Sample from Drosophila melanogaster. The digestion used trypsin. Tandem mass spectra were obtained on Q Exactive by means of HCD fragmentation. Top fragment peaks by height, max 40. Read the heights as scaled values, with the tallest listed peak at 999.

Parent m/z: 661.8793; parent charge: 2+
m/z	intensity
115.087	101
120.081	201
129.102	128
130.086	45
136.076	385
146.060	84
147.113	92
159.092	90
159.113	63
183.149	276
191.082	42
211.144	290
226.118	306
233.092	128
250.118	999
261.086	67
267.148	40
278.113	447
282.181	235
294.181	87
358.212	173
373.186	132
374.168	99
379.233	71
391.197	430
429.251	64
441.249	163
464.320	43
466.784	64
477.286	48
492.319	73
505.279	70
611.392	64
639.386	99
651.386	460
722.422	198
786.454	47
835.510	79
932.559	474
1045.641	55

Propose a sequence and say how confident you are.
- NYLPLAPIFFK (prob. 99%)

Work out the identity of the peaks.
F immonium (120.081), y1-H2O (129.102), y1-NH3 (130.086), Y immonium (136.076), y1 (147.113), LP-CO internal (183.149), LP internal (211.144), a2 (250.118), b2-NH3 (261.086), b2 (278.113), PLA internal (282.181), y2 (294.181), PIF internal (358.212), b3-H2O (373.186), b3-NH3 (374.168), PLAP internal (379.233), b3 (391.197), APIF internal (429.251), y3 (441.249), y8++ (466.784), PLAPI internal (492.319), PIFF internal (505.279), PLAPIF internal (639.386), y5 (651.386), y6 (722.422), y7 (835.510), y8 (932.559), y9 (1045.641)

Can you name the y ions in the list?
y1, y2, y3, y5, y6, y7, y8 and y9.

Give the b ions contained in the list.
b2 and b3.

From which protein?
AP-3 complex subunit delta (g, P54362), residues 218 to 228.